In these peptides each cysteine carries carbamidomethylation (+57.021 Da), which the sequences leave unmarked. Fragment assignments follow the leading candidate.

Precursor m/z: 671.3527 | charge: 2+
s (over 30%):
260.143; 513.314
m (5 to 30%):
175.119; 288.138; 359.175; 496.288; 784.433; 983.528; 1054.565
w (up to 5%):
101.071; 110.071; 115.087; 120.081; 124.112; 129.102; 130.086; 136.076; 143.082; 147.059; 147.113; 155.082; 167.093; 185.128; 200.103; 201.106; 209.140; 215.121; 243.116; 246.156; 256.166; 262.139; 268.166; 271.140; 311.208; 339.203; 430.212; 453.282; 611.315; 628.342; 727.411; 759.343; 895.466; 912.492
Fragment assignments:
175.119: y1 +R
246.156: y2 +A
513.314: y5 +PGL
628.342: y6 +D
727.411: y7 +V
784.433: y8 +G
912.492: y9 +Q
983.528: y10 +A
1054.565: y11 +A
288.138: b2 +(carb)-ML
359.175: b3 +A
430.212: b4 +A
496.288: y5-NH3
611.315: y6-NH3
895.466: y9-NH3
147.059: a1
260.143: a2
115.087: int(AA-CO)
143.082: int(AA)
155.082: int(PG)
185.128: int(LA)
200.103: int(AQ)
256.166: int(LAA)
268.166: int(PGL)
271.140: int(AAQ)
339.203: int(PGLA)
101.071: immonium Q
Likeliest peptide: (carb)-MLAAQGVDPGLAR
Certainty: confident
Modifications: carbamylation on the N-terminus
Chemical formula: C56H96N18O18S
Matched intensity: 91%
Source protein: Thymidine phosphorylase (TYMP, P19971)
Residues: 346-358
Observed mass: 1340.691 Da
Order not fixed by the main ion series: M1-L2, P9-L11

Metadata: Biological source: Homo sapiens. The sample: clinical group: histologically normal; time: adult; material: monocytes; extract: SDS-PAGE gel protein fractionation; method: gel fractionation, LTQ Orbitrap Velos; fraction: 13. Proteolysis was carried out with trypsin. Fragmentation = HCD.